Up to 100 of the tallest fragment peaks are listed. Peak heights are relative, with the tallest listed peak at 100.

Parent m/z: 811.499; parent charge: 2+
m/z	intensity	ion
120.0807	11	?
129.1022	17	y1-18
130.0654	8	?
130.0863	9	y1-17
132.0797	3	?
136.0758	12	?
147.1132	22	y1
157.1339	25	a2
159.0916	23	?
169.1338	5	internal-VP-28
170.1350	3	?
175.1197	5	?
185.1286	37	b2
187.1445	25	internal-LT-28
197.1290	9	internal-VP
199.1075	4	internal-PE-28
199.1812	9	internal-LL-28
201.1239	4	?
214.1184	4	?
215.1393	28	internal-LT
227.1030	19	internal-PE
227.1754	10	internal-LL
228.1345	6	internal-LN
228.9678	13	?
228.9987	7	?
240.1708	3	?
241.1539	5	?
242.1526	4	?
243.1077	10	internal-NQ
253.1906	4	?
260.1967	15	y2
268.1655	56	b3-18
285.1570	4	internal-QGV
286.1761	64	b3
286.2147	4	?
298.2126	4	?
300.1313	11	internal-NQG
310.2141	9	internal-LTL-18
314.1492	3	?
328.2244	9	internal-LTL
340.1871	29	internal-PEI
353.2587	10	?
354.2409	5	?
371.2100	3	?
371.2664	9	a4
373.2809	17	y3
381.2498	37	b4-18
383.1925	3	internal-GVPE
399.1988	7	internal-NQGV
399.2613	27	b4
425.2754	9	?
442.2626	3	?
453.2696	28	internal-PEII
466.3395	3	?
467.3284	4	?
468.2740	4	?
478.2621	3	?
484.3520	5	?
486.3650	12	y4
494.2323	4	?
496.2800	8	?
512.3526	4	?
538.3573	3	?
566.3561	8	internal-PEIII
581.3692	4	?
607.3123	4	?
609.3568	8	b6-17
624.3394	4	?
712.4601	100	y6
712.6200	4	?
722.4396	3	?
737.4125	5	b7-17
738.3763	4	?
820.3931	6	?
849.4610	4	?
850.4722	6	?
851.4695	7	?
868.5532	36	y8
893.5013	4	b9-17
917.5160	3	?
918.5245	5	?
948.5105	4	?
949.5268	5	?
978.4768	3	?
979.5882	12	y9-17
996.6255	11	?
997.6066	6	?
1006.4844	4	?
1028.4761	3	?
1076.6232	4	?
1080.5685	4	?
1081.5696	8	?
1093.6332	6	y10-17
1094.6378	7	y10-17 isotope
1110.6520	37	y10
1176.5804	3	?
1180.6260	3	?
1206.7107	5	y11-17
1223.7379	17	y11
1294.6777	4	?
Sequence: ALTLLNQGVPEIIIK (confidence 99%)
Modifications: none; Matched intensity: 73%; Termini: one end was not made by the enzyme; Residues the ladder does not order: A1-L2, N6-Q7, G8-V9, P10-E11

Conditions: Experimental condition: organism: Metallosphaera javensis; material: whole cells; treatment: none (host monoculture). The peptides result from digestion with trypsin. The peptide ions were fragmented by HCD; the mass spectrometer was Orbitrap Exploris 480.